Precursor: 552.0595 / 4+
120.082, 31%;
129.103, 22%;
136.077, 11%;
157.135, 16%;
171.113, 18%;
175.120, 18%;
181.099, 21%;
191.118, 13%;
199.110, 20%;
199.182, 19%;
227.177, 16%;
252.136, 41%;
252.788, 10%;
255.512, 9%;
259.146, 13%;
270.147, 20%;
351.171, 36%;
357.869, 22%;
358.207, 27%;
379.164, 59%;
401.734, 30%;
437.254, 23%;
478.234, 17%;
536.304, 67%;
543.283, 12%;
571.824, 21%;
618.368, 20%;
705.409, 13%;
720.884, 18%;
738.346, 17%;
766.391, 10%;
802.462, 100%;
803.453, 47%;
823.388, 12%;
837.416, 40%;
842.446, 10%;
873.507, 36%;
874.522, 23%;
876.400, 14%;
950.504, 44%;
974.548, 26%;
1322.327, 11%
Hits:
1) AFEKFDVLLAPTAPSPAFKR, probability 0.99
Chemical formula: C105H161N25O27 | Explained intensity: 65% | Bonds covered: 10 of 19 | Neutral mass: 2204.209 Da | Order not shown by the fragments: A1-D6, S15-K19
Assigned peaks:
- y(7), 802.462
- y(10)^2, 536.304
- b(8), 950.504
- internal APT-H2O, 252.136
- b(7), 837.416
- y(8), 873.507
- imm F, 120.082
- y(7)^2, 401.734
- y(10)^3 iso1, 358.207
- y(9), 974.548
- y(8)^2, 437.254
- y(10)^3, 357.869
- internal PT-H2O, 181.099
- y(11)^2, 571.824
- internal PT, 199.110
- internal APT, 270.147
- internal LL-CO, 199.182
- y(1), 175.120
- internal PT-CO, 171.113
- b(6), 738.346
- internal LL, 227.177
- y(6), 705.409
- a(2), 191.118

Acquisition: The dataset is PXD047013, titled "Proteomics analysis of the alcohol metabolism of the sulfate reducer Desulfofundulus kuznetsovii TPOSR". Sample origin: Desulfofundulus sp. TPOSR. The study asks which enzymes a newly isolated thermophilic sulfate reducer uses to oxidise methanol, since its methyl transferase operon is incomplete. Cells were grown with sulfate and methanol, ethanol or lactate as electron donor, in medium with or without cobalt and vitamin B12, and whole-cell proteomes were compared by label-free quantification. Experimental condition: strain: TPOSR (DSM 110707); genome: GCF_011393055.1; material: cells; treatment: lactate (20 mM) as electron donor; time: mid-exponential phase. Enzyme used for proteolysis: trypsin. Fragmentation was carried out by HCD, with Orbitrap Exploris 480 as the instrument.